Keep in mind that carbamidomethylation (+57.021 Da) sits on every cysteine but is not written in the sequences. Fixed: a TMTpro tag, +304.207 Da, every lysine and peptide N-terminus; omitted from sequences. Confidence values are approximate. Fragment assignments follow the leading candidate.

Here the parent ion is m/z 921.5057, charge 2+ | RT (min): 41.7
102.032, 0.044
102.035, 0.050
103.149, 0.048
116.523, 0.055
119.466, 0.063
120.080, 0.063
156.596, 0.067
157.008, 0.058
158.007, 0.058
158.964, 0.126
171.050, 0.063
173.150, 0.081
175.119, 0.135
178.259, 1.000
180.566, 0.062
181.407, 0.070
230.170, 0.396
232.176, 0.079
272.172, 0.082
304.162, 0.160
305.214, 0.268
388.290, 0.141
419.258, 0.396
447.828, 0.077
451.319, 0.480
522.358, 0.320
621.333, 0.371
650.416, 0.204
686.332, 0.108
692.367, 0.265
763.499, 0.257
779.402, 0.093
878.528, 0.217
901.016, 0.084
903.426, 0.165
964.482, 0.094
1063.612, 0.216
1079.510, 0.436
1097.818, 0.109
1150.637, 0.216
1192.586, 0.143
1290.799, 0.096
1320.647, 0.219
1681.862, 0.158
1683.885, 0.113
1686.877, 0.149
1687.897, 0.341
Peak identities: {"y1 +K": 451.319, "y2 +A": 522.358, "y3 +Q": 650.416, "y4 +L": 763.499, "y5 +D": 878.528, "y7 +GQ": 1063.612, "y8 +S": 1150.637, "b1 +N": 419.258, "b2 +W[Oxidation]": 621.333, "b3 +A": 692.367, "b4 +S": 779.402, "b6 +GQ": 964.482, "b7 +D": 1079.510, "b8 +L": 1192.586, "b9 +Q": 1320.647, "tag ion": 305.214}
Best match: NW[Oxidation]ASGQDLQAK
Est. probability: 90%
Competing matches: none close
Chemical formula: C68[13C]14H130N18[15N]4O25; Theoretical neutral mass: 1840.9929 Da; Matched intensity: 49%; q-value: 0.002; Source protein: NADH dehydrogenase [ubiquinone] 1 alpha subcomplex subunit 7 (Ndufa7, Q9Z1P6); Species: Mus musculus; Neutral mass: 1840.997 Da

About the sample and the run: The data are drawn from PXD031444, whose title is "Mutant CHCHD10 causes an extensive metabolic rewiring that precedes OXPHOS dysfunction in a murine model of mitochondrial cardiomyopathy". Sample origin: Mus musculus. Conditions of this sample: material: heart. Enzymatic digestion was performed using trypsin. Data were collected with HCD fragmentation on Orbitrap Fusion Lumos.